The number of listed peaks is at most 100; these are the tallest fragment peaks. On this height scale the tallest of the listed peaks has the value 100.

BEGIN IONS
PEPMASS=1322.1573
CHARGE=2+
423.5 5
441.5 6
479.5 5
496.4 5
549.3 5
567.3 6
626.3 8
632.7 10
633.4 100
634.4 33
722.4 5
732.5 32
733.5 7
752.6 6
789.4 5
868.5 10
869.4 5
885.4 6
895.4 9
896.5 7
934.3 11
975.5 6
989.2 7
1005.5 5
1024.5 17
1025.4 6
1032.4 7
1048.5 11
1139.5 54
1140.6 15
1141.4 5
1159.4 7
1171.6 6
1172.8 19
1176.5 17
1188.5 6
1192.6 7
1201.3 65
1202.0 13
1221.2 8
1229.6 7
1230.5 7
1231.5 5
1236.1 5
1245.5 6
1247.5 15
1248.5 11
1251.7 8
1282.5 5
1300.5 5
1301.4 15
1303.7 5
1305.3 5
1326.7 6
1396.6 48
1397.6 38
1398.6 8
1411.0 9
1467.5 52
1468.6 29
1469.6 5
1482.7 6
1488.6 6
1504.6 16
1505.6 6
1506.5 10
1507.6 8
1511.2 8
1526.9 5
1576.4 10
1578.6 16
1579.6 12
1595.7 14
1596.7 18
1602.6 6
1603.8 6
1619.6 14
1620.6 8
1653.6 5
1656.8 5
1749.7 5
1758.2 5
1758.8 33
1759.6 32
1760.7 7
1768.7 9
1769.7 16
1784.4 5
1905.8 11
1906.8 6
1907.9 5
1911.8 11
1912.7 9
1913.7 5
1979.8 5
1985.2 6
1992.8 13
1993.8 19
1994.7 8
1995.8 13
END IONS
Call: LEGPVAGNFYQAAWDEYVPILYK, probability 99%
Modified residues: none | Chemical formula: C127H179N27O35 | Precursor error: -2.1 ppm | Backbone bonds with an ion: 13 of 22 | Residues the ladder does not order: L1-E2, P4-A6, G7-N8, A13-W14, P19-K23
Assigned peaks:
633.4  y5
732.5  y6
895.4  y7
1024.5  y8
1139.5  y9
1396.6  y11
1467.5  y12
1595.7  y13
1758.8  y14
1905.8  y15
1172.8  y20^2+
1201.3  y21^2+
567.3  b6
885.4  b9
1048.5  b10
1176.5  b11
1247.5  b12
1504.6  b14
1619.6  b15
1911.8  b17
549.3  b6-H2O
1159.4  b11-NH3
1229.6  b12-H2O
1300.5  b13-H2O
1602.6  b15-NH3
1992.8  b18-H2O
1993.8  b18-NH3
634.4  y5 13C
733.5  y6 13C
1025.4  y8 13C
1140.6  y9 13C
1248.5  b12 13C
1397.6  y11 13C
1468.6  y12 13C
1505.6  b14 13C
1603.8  b15-NH3 13C
1620.6  b15 13C
1906.8  y15 13C
1912.7  b17 13C
1994.7  b18-NH3 13C

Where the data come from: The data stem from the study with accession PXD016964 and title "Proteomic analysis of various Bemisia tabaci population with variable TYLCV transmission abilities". Species: Bemisia tabaci. Peptides were produced with trypsin as the protease. Instrument for these spectra: LTQ Orbitrap Velos. Low-resolution MS/MS; allow 0.5 m/z on fragment masses.